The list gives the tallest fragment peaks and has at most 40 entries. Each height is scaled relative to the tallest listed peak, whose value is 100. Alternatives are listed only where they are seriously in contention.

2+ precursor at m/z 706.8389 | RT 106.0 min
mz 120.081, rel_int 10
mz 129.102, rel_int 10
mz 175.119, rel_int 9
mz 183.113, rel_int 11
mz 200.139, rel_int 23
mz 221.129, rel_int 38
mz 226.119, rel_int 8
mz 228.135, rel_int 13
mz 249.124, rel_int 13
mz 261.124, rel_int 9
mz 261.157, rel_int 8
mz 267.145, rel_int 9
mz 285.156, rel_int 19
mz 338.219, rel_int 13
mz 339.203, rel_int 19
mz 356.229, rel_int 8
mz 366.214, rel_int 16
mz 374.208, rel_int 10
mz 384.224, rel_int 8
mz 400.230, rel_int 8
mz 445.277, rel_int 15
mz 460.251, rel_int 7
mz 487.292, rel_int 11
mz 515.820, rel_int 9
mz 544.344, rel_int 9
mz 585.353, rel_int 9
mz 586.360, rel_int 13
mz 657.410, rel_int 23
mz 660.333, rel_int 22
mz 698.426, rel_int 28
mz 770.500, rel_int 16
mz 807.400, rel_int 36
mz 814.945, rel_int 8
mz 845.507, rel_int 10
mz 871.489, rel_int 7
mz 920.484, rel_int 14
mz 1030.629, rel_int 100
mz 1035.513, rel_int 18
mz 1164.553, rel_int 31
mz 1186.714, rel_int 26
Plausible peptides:
* TFEDLFAELGDR - firm
PTMs: none | Molecular formula: C63H93N15O22 | Calculated mass: 1411.6620 Da | Share of listed intensity explained: 29% | Taxon: Mycobacterium tuberculosis | Observed mass: 1411.663 Da
Fragment matches: 175.12 -> y1, 460.25 -> y4, 660.33 -> y6, 807.40 -> y7, 920.48 -> y8, 1035.51 -> y9, 1164.55 -> y10, 249.12 -> b2, 221.13 -> a2, 120.08 -> imm. F
Probable second peptide in the scan: QVGVPYILVALNK (2+), giving 228.14 -> b2, 261.16 -> y2, 285.16 -> b3, 384.22 -> b4, 445.28 -> y4, 544.34 -> y5, 1030.63 -> y9, 1186.71 -> y11

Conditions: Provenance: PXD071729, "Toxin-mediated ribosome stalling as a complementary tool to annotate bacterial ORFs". The sample material stems from Mycobacterium tuberculosis H37Rv. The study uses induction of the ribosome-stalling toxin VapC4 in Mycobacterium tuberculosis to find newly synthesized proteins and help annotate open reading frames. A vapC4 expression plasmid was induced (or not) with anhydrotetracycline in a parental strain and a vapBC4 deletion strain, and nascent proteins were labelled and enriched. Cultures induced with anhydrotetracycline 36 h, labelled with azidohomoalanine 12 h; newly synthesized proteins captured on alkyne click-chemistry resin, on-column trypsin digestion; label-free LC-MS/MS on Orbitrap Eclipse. The proteins were cleaved with trypsin. Mass spectrometer: Orbitrap Eclipse.